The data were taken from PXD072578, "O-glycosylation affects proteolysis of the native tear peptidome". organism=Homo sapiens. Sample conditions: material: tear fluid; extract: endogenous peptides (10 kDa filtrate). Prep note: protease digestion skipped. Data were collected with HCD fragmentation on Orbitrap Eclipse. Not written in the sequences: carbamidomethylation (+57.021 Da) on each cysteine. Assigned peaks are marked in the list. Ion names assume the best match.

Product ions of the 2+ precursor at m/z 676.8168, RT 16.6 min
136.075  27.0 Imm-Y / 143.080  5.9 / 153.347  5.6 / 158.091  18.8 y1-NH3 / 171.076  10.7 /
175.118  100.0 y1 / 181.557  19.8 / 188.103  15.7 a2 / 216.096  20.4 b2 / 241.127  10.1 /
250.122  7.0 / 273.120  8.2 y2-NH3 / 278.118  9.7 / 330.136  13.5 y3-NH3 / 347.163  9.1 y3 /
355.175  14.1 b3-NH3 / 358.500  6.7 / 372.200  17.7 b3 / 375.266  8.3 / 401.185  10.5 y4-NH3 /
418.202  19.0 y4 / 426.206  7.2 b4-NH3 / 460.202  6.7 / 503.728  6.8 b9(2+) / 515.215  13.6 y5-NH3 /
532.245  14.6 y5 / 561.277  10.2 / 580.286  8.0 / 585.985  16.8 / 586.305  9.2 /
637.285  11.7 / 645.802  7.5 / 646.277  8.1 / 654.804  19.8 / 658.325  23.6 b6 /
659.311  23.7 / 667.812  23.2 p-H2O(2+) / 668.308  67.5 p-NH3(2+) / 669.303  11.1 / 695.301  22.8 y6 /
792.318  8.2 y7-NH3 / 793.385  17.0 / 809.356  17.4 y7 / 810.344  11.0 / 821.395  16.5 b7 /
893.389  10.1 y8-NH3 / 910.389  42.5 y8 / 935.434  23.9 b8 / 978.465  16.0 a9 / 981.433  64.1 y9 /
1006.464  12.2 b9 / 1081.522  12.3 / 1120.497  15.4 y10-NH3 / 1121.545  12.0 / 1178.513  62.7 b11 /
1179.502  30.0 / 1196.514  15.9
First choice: NTRATNYNAGDR (prob. 99%)
Modifications: none | Chemical formula: C53H85N21O21 | Monoisotopic mass: 1351.6229 Da | Mass error: -2.8 ppm | Matched intensity: 70% | Cleavages seen: 9 of 11 | Source protein: Lysozyme C (LYZ, P61626) | Residues: 57-68 | Measured neutral mass: 1351.619 Da | Order not fixed by the main ion series: N1-T2, G10-D11